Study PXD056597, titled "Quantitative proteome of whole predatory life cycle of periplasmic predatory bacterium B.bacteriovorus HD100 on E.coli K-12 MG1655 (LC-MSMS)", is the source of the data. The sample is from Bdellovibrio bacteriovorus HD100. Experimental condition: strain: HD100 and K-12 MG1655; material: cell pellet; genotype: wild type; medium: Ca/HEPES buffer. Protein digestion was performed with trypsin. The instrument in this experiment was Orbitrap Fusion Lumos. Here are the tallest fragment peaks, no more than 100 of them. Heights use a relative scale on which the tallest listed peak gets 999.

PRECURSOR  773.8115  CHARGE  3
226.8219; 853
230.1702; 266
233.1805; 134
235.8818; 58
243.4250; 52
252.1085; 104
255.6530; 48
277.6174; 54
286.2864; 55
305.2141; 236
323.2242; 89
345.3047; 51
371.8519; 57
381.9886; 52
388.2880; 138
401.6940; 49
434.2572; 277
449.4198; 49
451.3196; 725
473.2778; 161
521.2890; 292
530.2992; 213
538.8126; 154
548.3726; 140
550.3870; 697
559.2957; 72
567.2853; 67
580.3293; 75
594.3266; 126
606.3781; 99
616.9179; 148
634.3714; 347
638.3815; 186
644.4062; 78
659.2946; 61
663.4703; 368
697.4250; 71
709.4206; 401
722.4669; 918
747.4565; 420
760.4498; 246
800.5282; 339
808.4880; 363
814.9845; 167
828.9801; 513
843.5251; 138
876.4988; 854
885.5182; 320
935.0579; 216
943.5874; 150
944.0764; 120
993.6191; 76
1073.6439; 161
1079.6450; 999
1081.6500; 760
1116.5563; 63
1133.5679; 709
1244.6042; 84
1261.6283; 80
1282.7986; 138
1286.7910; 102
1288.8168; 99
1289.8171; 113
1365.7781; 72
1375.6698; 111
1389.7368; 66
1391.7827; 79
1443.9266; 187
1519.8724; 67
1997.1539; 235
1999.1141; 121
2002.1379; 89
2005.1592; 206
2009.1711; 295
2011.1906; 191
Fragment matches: 305.21: intact tag; 434.26: b1; 451.32: y1; 521.29: b2; 550.39: y2; 606.38: a3; 616.92: y5 2+; 634.37: b3; 644.41: PNK(+304.21) internal; 663.47: y3; 722.47: y7 2+; 747.46: b4; 760.45: b8 2+; 800.53: y4; 828.98: b9 2+; 843.53: y9 2+; 876.50: b5; 885.52: b10 2+; 935.06: b11 2+; 943.59: y11 2+; 993.62: PNK(+304.21)HIV internal; 1443.93: y7
Suggested sequence: (+304.21)-ESILEPNK(+304.21)HIVK(+304.21)
Estimated confidence: confident
Elemental formula: C87[13C]21H182N20[15N]6O28; Precursor mass error: -0.7 ppm; Cleavages seen: 10 of 11; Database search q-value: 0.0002; Source protein: Cytochrome c oxidase subunit 2 (ctaC, Q6MR15); Species: Bdellovibrio bacteriovorus